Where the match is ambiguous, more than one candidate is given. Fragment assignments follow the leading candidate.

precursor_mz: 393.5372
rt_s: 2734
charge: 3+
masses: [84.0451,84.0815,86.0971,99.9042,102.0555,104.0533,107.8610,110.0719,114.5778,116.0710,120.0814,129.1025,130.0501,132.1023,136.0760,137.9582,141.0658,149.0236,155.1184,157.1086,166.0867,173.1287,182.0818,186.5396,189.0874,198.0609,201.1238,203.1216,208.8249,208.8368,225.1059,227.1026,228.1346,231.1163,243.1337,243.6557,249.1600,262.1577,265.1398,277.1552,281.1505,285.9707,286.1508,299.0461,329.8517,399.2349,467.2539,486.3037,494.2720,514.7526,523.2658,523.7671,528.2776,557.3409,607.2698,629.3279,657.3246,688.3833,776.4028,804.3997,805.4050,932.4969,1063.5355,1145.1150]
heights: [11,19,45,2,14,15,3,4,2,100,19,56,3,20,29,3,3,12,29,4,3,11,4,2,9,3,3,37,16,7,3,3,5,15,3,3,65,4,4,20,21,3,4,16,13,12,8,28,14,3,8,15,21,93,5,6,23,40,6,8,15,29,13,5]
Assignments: {"116.0710": "y1 +P", "286.1508": "b2 +RE", "265.1398": "b4++ +KD", "657.3246": "b5 +Q", "804.3997": "b6 +F", "932.4969": "b7 +K", "1063.5355": "b8 +M", "523.2658": "b8-H2O++", "776.4028": "a6", "84.0451": "E-H2O immonium", "84.0815": "K-NH3 immonium", "102.0555": "E immonium", "104.0533": "M immonium", "120.0814": "F immonium"}
First choice: REKDQFKMP (confidence 99%)
Modifications: none | Elemental formula: C51H83N15O15S | Monoisotopic mass: 1177.5914 Da | Precursor mass error: -1.4 ppm | Backbone bonds with an ion: 6 of 8 | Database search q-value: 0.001 | Protein: Hydroxyacylglutathione hydrolase, mitochondrial (HAGH, Q16775) | Protein positions: 298-306 | Organism: Homo sapiens | Measured neutral mass: 1177.590 Da

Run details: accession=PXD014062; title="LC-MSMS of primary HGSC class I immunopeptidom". Derived from Homo sapiens. Tumor homogenized in CHAPS lysis buffer; MHC class I peptides immunoprecipitated with W6/32 antibody beads, dried; nano-LC C18 56-min gradient on Q Exactive HF, data-dependent top-20 MS/MS. Conditions of this sample: material: ovarian tumor tissue; clinical group: high-grade serous ovarian carcinoma; extract: MHC class I immunoprecipitated peptides (W6/32). The peptides were measured without protease digestion. Instrument: Q Exactive HF.